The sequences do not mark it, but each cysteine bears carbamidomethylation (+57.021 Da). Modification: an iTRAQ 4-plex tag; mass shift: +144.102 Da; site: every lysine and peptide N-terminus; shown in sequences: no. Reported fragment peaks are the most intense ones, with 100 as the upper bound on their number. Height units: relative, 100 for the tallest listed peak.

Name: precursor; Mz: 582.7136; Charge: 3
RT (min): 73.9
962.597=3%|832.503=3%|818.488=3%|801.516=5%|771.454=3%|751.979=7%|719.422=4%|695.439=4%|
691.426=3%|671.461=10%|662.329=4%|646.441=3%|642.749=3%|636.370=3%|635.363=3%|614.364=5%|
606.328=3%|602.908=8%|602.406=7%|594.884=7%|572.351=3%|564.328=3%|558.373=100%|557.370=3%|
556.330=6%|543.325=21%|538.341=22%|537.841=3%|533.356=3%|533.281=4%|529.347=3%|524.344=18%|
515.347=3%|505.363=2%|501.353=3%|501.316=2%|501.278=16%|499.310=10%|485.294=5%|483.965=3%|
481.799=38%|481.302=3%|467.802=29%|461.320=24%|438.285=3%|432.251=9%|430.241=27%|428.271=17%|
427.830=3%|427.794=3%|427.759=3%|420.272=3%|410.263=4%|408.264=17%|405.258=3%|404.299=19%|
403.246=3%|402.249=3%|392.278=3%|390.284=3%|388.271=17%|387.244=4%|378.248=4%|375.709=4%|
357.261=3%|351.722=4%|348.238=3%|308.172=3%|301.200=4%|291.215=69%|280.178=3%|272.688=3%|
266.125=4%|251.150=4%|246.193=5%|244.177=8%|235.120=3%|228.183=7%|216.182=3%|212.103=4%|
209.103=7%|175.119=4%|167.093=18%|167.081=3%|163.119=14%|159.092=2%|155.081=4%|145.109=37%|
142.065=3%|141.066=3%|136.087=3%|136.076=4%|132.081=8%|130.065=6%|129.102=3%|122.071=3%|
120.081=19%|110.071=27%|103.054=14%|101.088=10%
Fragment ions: {"y1+": 291.22, "y2+": 404.30, "y3+": 461.32, "y4+": 558.37, "y5+": 671.46, "y8++": 602.41, "y10++": 695.44, "y11++": 751.98, "b1+": 244.18, "b2+": 357.26, "b4+": 543.33, "b5++": 408.26, "b6+": 962.60, "b6++": 481.80, "b7++": 538.34, "b8++": 594.88, "a1+": 216.18, "int. PG": 155.08, "int. KF-CO": 392.28, "int. KF": 420.27, "int. KFI": 533.36, "int. LADK": 572.35, "int. KFII": 646.44, "immonium F": 120.08, "cleaved tag": 145.11, "y8++ 13C": 602.91}
Possible identities: {"VLADKFIIPGLK": "firm, 99%"}
Theoretical neutral mass: 1745.1180 Da
Species: Homo sapiens
Precursor neutral mass: 1745.119 Da

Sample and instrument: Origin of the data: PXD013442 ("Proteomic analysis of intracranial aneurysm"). The sample comes from Homo sapiens. Experimental condition: material: brain vessel tissue; groups in itraq mix: control and three intracranial aneurysm subgroups (pooled). Peptides were produced with trypsin as the protease. Setup: LTQ Orbitrap, HCD.